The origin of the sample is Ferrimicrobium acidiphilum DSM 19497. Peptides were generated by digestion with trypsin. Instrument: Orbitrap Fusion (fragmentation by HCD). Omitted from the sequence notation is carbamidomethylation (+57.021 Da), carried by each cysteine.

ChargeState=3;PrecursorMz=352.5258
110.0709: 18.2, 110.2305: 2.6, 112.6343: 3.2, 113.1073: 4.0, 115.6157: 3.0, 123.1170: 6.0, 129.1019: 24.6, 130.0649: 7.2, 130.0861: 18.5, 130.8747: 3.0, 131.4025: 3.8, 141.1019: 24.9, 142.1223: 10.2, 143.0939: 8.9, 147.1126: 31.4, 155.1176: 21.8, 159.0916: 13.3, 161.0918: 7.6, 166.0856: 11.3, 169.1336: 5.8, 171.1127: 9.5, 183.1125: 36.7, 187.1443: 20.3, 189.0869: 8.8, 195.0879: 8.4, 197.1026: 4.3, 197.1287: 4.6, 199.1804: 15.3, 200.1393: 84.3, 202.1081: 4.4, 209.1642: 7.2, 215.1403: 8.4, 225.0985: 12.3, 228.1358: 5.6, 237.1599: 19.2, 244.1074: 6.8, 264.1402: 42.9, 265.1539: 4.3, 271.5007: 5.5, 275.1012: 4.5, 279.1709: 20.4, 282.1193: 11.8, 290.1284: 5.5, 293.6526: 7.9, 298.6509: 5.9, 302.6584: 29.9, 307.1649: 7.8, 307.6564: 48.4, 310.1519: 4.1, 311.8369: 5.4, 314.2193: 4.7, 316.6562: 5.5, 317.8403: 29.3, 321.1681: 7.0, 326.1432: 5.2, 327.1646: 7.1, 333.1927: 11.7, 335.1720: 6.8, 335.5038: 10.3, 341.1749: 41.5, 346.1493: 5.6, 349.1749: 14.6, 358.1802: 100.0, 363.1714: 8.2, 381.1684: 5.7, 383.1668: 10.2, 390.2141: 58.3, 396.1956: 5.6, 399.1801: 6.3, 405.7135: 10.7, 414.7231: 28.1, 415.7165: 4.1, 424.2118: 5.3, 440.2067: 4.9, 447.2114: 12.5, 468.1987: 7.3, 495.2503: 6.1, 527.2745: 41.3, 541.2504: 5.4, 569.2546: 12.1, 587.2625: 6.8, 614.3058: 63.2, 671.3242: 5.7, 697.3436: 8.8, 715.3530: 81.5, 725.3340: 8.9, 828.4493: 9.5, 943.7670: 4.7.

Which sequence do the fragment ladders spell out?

The precursor is at m/z 352.5258, its charge is 3+, and its neutral mass is 1054.556 Da.

In the y series, reading runs from the C-terminus and begins at water plus a proton (19.018):
y1 147.1126: +128.0948 = K
y2 333.1927: +186.0801 = W
y3 390.2141: +57.0214 = G
y4 527.2745: +137.0604 = H
y5 614.3058: +87.0313 = S
y6 715.3530: +101.0472 = T
Interval from the last y ion to the full peptide (MH+): 340.21 = an open gap

That gives <gap 340.21>TSHGWK; these steps do not settle the rest.

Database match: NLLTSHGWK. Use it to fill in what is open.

The gap of 340.21 is NLL, calculated 340.211.
Total: 1054.556 Da calculated, 1054.556 Da from the precursor.

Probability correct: 0.99
Fragment ions: 110.07 -> immonium H; 129.10 -> y1-H2O; 130.09 -> y1-NH3; 147.11 -> y1; 159.09 -> immonium W; 161.09 -> int. TS-CO; 187.14 -> int. LT-CO; 189.09 -> int. TS; 195.09 -> int. HG; 197.10 -> int. SH-CO; 197.13 -> int. LT-H2O; 200.14 -> a2; 215.14 -> int. LT; 225.10 -> int. SH; 228.14 -> b2; 244.11 -> int. GW; 264.14 -> y4++; 282.12 -> int. SHG; 298.65 -> y5-H2O++; 307.66 -> y5++; 333.19 -> y2; 349.17 -> y6-H2O++; 358.18 -> y6++; 381.17 -> int. HGW; 383.17 -> int. TSHG; 390.21 -> y3; 405.71 -> y7-H2O++; 414.72 -> y7++; 468.20 -> int. SHGW; 527.27 -> y4; 614.31 -> y5; 697.34 -> y6-H2O; 715.35 -> y6